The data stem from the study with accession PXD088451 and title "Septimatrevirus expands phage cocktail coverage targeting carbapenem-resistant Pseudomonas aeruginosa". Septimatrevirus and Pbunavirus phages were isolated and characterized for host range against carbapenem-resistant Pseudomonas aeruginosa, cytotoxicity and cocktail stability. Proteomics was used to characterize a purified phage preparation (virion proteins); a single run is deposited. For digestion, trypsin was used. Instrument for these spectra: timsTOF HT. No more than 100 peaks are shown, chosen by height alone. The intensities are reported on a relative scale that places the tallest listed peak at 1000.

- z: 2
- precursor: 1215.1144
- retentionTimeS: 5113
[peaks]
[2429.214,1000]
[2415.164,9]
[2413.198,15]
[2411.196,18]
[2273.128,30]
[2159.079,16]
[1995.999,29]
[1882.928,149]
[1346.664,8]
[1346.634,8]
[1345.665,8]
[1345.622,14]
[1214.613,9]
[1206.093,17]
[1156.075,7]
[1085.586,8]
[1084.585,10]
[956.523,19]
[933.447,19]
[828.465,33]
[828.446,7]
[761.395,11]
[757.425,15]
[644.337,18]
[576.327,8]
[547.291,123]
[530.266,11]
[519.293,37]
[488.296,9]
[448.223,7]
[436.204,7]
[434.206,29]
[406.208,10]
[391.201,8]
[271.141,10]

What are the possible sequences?
GVNYIPLAQQPLSDGDWSAELR (confident)

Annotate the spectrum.
271.141 b3 | 391.201 internal NYI | 406.208 a4 | 434.206 b4 | 519.293 a5 | 530.266 b5-17 | 547.291 b5 | 644.337 b6 | 757.425 b7 | 761.395 y6 | 828.465 b8 | 933.447 y8 | 956.523 b9 | 1084.585 b10 | 1085.586 b10+i | 1206.093 precursor-18^2 | 1345.622 y12 | 1346.634 y12+i | 1882.928 y17 | 1995.999 y18 | 2159.079 y19 | 2273.128 y20 | 2429.214 precursor

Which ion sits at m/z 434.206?
The annotation at m/z 434.206 is b4, which stands for the first 4 residues (GVNY), charge 1+.

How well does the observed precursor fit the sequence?
We calculate m/z 1215.1084, so the error is +4.9 ppm.

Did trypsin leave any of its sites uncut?
No missed sites.